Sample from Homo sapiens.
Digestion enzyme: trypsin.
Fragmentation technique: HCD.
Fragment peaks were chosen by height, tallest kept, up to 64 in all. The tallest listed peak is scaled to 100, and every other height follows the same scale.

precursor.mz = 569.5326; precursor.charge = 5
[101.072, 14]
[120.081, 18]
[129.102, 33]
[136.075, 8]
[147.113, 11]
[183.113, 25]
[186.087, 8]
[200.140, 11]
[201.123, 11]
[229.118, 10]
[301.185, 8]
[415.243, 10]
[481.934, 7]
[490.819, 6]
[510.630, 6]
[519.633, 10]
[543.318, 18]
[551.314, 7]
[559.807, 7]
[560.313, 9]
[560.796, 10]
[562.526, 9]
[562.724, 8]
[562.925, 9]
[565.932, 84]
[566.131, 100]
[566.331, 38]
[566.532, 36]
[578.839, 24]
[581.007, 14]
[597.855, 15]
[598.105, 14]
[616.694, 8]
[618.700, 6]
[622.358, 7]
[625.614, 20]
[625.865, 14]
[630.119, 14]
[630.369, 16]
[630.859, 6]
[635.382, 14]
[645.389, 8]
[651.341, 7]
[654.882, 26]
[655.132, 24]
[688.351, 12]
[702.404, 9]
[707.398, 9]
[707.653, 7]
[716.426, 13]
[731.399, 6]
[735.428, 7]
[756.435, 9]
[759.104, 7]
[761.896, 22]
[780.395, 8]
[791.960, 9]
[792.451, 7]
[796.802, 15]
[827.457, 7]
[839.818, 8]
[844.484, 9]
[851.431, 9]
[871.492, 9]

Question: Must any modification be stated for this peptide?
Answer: No, nothing to report.

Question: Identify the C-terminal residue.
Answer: Lysine, symbol K.

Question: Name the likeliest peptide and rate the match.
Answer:
  QVVELAVKEHKAEILALQQALKEQK	99%

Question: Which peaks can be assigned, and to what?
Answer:
101.072 → a1
129.102 → y1-H2O
147.113 → y1
200.140 → a2
201.123 → VE-CO internal
229.118 → VE internal
543.318 → y9^2+
551.314 → b5-H2O
565.932 → prec-H2O^5+
566.131 → prec-NH3^5+
566.331 → prec-NH3^5+ M+1
566.532 → prec-NH3^5+ M+2
578.839 → y10^2+
616.694 → y16^3+
622.358 → b6-H2O
635.382 → y11^2+
645.389 → y5
702.404 → y18^3+
716.426 → y6
731.399 → b13^2+
735.428 → y19^3+
756.435 → y13^2+
759.104 → y20^3+
791.960 → y14^2+
796.802 → y21^3+
827.457 → y7-NH3
839.818 → y22^3+
844.484 → y7
871.492 → b16-NH3^2+

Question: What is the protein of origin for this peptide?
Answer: Citron Rho-interacting kinase (CIT, O14578), residues 1087 to 1111.

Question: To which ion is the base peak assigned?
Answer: The ion at m/z 566.131 is prec-NH3^5+, corresponding to the whole peptide after loss of ammonia.

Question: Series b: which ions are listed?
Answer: b13.